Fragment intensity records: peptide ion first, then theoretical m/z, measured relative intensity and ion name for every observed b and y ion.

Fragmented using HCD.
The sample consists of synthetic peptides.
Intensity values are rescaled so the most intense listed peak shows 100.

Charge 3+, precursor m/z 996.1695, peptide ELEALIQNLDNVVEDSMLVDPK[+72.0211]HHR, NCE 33
pic 1216.105 / 14 "y20(2+)"
pic 1073.585 / 13 "y8"
pic 960.501 / 13 "y7"
pic 861.433 / 33 "y6"
pic 746.406 / 100 "y5"
pic 556.298 / 23 "b5"
pic 449.237 / 15 "y3"
pic 443.214 / 21 "b4"
pic 372.177 / 17 "b3"
pic 243.134 / 36 "b2"
pic 225.122 / 19 "y3(2+)"
pic 175.119 / 70 "y1"

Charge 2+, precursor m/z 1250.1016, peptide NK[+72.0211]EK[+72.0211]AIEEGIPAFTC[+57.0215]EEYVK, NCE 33
pic 828.446 / 12 "b6"
pic 715.362 / 24 "b5"
pic 644.325 / 32 "b4"
pic 538.287 / 16 "y4"
pic 444.209 / 60 "b3"
pic 315.166 / 100 "b2"
pic 147.113 / 7 "y1"

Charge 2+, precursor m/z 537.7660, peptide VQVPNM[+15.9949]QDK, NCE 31
pic 975.456 / 1 "y8"
pic 847.398 / 21 "y7"
pic 748.329 / 63 "y6"
pic 685.334 / 7 "b6"
pic 651.277 / 2 "y5"
pic 538.298 / 17 "b5"
pic 424.203 / 2 "y7(2+)"
pic 390.198 / 2 "y3"
pic 374.668 / 12 "y6(2+)"
pic 327.203 / 9 "b3"
pic 326.142 / 1 "y5(2+)"
pic 262.140 / 1 "y2"
pic 228.134 / 100 "b2"
pic 147.113 / 1 "y1"

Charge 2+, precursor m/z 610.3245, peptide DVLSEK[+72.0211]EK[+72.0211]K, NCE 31
pic 1005.546 / 51 "y7"
pic 892.462 / 100 "y6"
pic 805.430 / 30 "y5"
pic 676.388 / 23 "y4"
pic 503.277 / 20 "y7(2+)"
pic 476.271 / 24 "y3"
pic 446.735 / 9 "y6(2+)"
pic 415.219 / 5 "b4"
pic 403.219 / 1 "y5(2+)"
pic 347.229 / 37 "y2"
pic 328.187 / 17 "b3"
pic 215.103 / 82 "b2"
pic 147.113 / 40 "y1"

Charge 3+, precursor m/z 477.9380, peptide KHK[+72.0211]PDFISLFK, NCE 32
pic 1138.625 / 5 "b9"
pic 1025.542 / 9 "b8"
pic 966.529 / 6 "y8"
pic 938.509 / 5 "b7"
pic 869.477 / 6 "y7"
pic 825.425 / 15 "b6"
pic 754.450 / 24 "y6"
pic 678.357 / 9 "b5"
pic 652.356 / 2 "y10(2+)"
pic 643.351 / 2 "b10(2+)"
pic 607.381 / 27 "y5"
pic 563.330 / 12 "b4"
pic 513.274 / 17 "b8(2+)"
pic 494.297 / 73 "y4"
pic 483.768 / 4 "y8(2+)"
pic 469.758 / 4 "b7(2+)"
pic 466.277 / 27 "b3"
pic 413.216 / 67 "b6(2+)"
pic 407.265 / 4 "y3"
pic 377.729 / 2 "y6(2+)"
pic 339.682 / 38 "b5(2+)"
pic 304.194 / 7 "y5(2+)"
pic 294.181 / 53 "y2"
pic 266.161 / 23 "b2"
pic 147.113 / 100 "y1"

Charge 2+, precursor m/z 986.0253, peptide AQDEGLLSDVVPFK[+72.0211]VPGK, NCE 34
pic 943.561 / 15 "y8"
pic 844.493 / 48 "y7"
pic 400.255 / 15 "y4"
pic 315.130 / 15 "b3"
pic 301.187 / 100 "y3"
pic 204.134 / 19 "y2"
pic 200.103 / 25 "b2"
pic 147.113 / 30 "y1"

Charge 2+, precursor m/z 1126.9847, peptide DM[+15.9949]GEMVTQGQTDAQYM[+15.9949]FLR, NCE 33
pic 1673.795 / 23 "y14"
pic 1574.727 / 55 "y13"
pic 1473.679 / 35 "y12"
pic 1345.620 / 98 "y11"
pic 1288.599 / 23 "y10"
pic 1160.541 / 57 "y9"
pic 944.466 / 44 "y7"
pic 873.429 / 17 "y6"
pic 679.243 / 30 "b6"
pic 582.307 / 20 "y4"
pic 580.174 / 50 "b5"
pic 449.134 / 47 "b4"
pic 435.271 / 28 "y3"
pic 320.091 / 25 "b3"
pic 263.070 / 36 "b2"
pic 175.119 / 100 "y1"

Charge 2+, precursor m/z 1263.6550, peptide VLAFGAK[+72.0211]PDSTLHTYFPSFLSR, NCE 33
pic 1967.986 / 5 "y16"
pic 1767.870 / 100 "y15"
pic 1670.817 / 6 "y14"
pic 1555.790 / 38 "y13"
pic 1468.758 / 9 "y12"
pic 1367.711 / 12 "y11"
pic 1254.627 / 49 "y10"
pic 1117.568 / 39 "y9"
pic 1016.520 / 36 "y8"
pic 984.497 / 7 "y16(2+)"
pic 884.439 / 18 "y15(2+)"
pic 853.457 / 22 "y7"
pic 759.440 / 6 "b7"
pic 706.388 / 47 "y6"
pic 522.303 / 7 "y4"
pic 488.287 / 5 "b5"
pic 375.235 / 7 "y3"
pic 284.197 / 22 "b3"
pic 213.160 / 35 "b2"
pic 175.119 / 14 "y1"

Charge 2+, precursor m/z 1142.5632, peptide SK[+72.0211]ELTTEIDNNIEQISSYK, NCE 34
pic 1310.622 / 12 "y11"
pic 1195.595 / 11 "y10"
pic 854.425 / 13 "y7"
pic 725.383 / 16 "y6"
pic 597.324 / 18 "y5"
pic 530.282 / 14 "b4"
pic 484.240 / 45 "y4"
pic 417.198 / 100 "b3"
pic 397.208 / 22 "y3"
pic 310.176 / 17 "y2"
pic 288.155 / 79 "b2"
pic 147.113 / 12 "y1"

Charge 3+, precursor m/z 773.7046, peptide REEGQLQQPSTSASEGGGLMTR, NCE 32
pic 1685.773 / 1 "b16"
pic 1499.708 / 2 "b14"
pic 1478.690 / 2 "y15"
pic 1412.676 / 1 "b13"
pic 1350.632 / 35 "y14"
pic 1341.639 / 2 "b12"
pic 1254.607 / 5 "b11"
pic 1253.579 / 10 "y13"
pic 1166.547 / 20 "y12"
pic 1153.560 / 3 "b10"
pic 1065.499 / 29 "y11"
pic 1022.474 / 1 "b20(2+)"
pic 978.467 / 27 "y10"
pic 969.475 / 100 "b8"
pic 924.449 / 3 "y18(2+)"
pic 907.430 / 47 "y9"
pic 860.420 / 1 "y17(2+)"
pic 841.416 / 55 "b7"
pic 820.398 / 23 "y8"
pic 814.879 / 1 "b15(2+)"
pic 739.849 / 2 "y15(2+)"
pic 713.358 / 51 "b6"
pic 691.356 / 61 "y7"
pic 675.820 / 25 "y14(2+)"
pic 671.323 / 3 "b12(2+)"
pic 634.334 / 16 "y6"
pic 600.274 / 77 "b5"
pic 577.313 / 8 "y5"
pic 533.767 / 4 "b9(2+)"
pic 520.291 / 2 "y4"
pic 485.241 / 9 "b8(2+)"
pic 472.215 / 9 "b4"
pic 454.219 / 3 "y9(2+)"
pic 421.212 / 16 "b7(2+)"
pic 415.194 / 9 "b3"
pic 407.207 / 9 "y3"
pic 357.182 / 14 "b6(2+)"
pic 300.640 / 4 "b5(2+)"
pic 286.151 / 9 "b2"
pic 276.167 / 11 "y2"
pic 175.119 / 18 "y1"